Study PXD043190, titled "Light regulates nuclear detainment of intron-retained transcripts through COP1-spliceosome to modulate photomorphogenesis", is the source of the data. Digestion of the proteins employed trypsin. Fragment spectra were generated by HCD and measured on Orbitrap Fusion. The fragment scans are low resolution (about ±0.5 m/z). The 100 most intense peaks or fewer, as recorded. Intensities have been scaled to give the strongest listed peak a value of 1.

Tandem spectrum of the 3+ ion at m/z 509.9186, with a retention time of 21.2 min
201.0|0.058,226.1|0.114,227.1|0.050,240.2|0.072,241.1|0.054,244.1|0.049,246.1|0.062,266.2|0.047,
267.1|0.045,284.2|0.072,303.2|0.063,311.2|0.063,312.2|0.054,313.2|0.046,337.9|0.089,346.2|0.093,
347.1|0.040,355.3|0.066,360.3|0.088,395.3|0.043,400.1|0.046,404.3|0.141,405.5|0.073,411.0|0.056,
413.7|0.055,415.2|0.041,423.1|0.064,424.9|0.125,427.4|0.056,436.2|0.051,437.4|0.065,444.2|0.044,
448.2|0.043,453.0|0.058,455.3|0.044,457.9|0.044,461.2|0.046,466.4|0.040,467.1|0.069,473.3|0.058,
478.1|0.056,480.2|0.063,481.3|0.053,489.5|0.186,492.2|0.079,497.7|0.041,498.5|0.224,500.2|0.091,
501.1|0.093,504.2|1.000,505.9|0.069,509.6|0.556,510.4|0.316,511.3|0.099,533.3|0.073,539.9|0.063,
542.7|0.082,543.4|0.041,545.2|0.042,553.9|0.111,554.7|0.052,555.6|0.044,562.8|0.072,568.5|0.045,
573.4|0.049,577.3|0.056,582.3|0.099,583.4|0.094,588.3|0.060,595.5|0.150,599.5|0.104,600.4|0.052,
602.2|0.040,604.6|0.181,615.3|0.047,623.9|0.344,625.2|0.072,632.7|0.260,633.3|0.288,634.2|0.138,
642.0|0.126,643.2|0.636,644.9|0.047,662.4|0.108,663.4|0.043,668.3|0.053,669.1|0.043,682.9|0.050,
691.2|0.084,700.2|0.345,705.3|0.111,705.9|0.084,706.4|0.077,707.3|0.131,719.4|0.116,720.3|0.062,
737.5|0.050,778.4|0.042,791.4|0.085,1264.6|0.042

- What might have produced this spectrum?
  ENSLRHEEETGVK
P(correct): 0.99

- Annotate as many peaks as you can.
  226.1 b2-H2O | 244.1 b2 | 246.1 y2 | 360.3 b6-H2O 2+ | 404.3 y4 | 424.9 b7-H2O 2+ | 444.2 b4 | 498.5 b8 2+ | 504.2 precursor-H2O 3+ | 533.3 y5 | 542.7 y9 2+ | 553.9 b9-H2O 2+ | 562.8 b9 2+ | 582.3 b5-H2O | 599.5 y10 2+ | 604.6 b10-H2O 2+ | 632.7 b11-H2O 2+ | 642.0 b11 2+ | 643.2 y11 2+ | 662.4 y6 | 663.4 y6 M+1 | 700.2 y12 2+ | 719.4 b6-H2O | 791.4 y7

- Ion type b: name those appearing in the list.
  b2, b4, b8, b9 and b11.

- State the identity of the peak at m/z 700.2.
  The identity of the m/z 700.2 peak is y12 2+: the last 12 residues (NSLRHEEETGVK), charge 2+.

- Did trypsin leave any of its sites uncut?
  1 in total, after R5.